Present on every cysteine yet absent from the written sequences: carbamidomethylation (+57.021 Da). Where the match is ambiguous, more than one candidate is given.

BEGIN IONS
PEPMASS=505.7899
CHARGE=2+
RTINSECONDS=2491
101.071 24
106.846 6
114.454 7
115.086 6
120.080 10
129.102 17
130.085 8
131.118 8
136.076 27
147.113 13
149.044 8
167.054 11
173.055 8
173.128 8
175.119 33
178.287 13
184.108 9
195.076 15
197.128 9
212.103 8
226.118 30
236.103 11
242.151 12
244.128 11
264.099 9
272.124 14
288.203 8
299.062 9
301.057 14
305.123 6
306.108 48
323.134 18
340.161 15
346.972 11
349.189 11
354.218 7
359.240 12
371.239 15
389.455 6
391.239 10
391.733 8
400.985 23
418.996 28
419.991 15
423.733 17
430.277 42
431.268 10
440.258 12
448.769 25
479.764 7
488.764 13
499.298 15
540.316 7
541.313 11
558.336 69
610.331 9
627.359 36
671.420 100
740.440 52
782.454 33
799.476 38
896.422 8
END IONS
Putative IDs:
  NPQLQAAIR [0.99]
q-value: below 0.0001
Protein: 2-(3-amino-3-carboxypropyl)histidine synthase subunit 1 (DPH1, Q9BZG8)
Residues: 39-47
Protein's organism: Homo sapiens
Precursor neutral mass: 1009.565 Da
Fragment matches: 671.420 y(6), 558.336 y(5), 430.277 y(4), 799.476 y(7), 782.454 y(7)-NH3, 175.119 y(1), 226.118 internal PQ, 448.769 y(8)²⁺, 101.071 imm Q, 323.134 b(3)-NH3, 340.161 b(3), 195.076 b(2)-NH3, 440.258 y(8)-NH3²⁺, 242.151 internal QL, 359.240 y(3), 541.313 y(5)-NH3, 184.108 a(2), 391.733 y(7)-NH3²⁺, 288.203 y(2), 212.103 b(2)

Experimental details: Origin (species): Homo sapiens. Sample details: strain: OSU-CLL; material: cells; treatment: alkyne-tagged analog 19; time: 2 h; extract: click-chemistry biotin azide streptavidin pull-down, tryptic digest. Proteolytic enzyme: trypsin. Mass spectrometer: Orbitrap Fusion Lumos. Fragmentation method: HCD.